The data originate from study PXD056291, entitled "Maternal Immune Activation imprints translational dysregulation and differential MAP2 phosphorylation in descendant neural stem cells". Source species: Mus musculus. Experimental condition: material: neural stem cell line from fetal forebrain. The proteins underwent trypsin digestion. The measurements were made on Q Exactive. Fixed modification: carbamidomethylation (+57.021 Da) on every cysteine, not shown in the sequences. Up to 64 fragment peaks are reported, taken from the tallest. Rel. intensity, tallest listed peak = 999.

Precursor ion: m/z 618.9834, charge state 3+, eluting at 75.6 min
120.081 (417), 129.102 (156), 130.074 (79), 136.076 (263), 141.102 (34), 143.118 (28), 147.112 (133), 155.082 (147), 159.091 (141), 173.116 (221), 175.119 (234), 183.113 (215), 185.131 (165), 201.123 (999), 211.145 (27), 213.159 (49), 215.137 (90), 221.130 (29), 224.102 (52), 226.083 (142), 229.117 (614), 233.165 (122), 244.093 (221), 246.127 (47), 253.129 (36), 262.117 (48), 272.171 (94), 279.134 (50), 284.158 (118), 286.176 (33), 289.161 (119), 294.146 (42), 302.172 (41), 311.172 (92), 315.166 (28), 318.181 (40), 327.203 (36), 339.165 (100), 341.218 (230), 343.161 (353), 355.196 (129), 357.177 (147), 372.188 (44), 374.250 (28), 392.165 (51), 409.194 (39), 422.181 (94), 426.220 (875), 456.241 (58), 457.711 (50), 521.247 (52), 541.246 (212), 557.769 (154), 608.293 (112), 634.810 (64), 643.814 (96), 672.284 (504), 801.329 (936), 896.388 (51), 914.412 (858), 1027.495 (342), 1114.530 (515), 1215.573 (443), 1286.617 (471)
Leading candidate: VENLLATSLLEMDHNR
P(correct): 0.99
Other contenders: none
Modifications: none; Formula: C78H131N23O27S; Theoretical neutral mass: 1853.9305 Da; Mass error: -1.2 ppm; Share of listed intensity explained: 74%; Backbone bonds with an ion: 14 of 15; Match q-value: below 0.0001; Source protein: Rho GTPase-activating protein 5 (Arhgap5, P97393); Residues: 568-583; Protein's organism: Mus musculus; Order not fixed by the main ion series: V1-E2
Peaks accounted for: 175.119 = y1 | 289.161 = y2 | 426.220 = y3 | 541.246 = y4 | 672.284 = y5 | 801.329 = y6 | 914.412 = y7 | 457.711 = y7^2 | 1027.495 = y8 | 1114.530 = y9 | 557.769 = y9^2 | 1215.573 = y10 | 608.293 = y10^2 | 1286.617 = y11 | 643.814 = y11^2 | 229.117 = b2 | 343.161 = b3 | 456.241 = b4 | 409.194 = y3-NH3 | 392.165 = y6-H2O^2 | 634.810 = y11-H2O^2 | 201.123 = a2 | 315.166 = a3 | 226.083 = int. EN-H2O | 244.093 = int. EN | 284.158 = int. TSL-H2O | 286.176 = int. LAT | 302.172 = int. TSL | 339.165 = int. ENL-H2O | 341.218 = int. NLL | 357.177 = int. ENL